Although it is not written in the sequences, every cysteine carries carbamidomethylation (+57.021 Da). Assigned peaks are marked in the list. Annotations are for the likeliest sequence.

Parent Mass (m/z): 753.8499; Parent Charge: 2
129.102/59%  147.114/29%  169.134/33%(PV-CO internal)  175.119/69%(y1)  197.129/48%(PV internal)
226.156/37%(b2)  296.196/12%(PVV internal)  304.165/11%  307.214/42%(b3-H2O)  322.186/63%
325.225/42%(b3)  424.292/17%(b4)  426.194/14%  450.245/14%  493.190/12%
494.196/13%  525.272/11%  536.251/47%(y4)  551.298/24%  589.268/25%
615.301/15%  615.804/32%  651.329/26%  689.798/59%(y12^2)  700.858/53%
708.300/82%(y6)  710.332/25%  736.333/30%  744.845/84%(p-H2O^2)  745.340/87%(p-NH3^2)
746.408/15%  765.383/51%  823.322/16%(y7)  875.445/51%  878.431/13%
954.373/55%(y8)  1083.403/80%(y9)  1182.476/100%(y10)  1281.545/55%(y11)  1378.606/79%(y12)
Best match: KPVVEMDGDEMTR 0.99
Mods: none; Formula: C61H103N17O23S2; Monoisotopic mass: 1505.6854 Da; Explained intensity: 64%; Protein: Isocitrate dehydrogenase [NADP], mitochondrial (IDH2, P48735); Precursor neutral mass: 1505.685 Da

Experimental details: Species of origin: Homo sapiens. Experimental condition: run type: fraction series; strain: Hep3B; material: cells; health: hepatocellular carcinoma; method: Q Exactive, data-dependent LC-MS/MS; fraction: fraction 18. Ion dissociation was performed by HCD.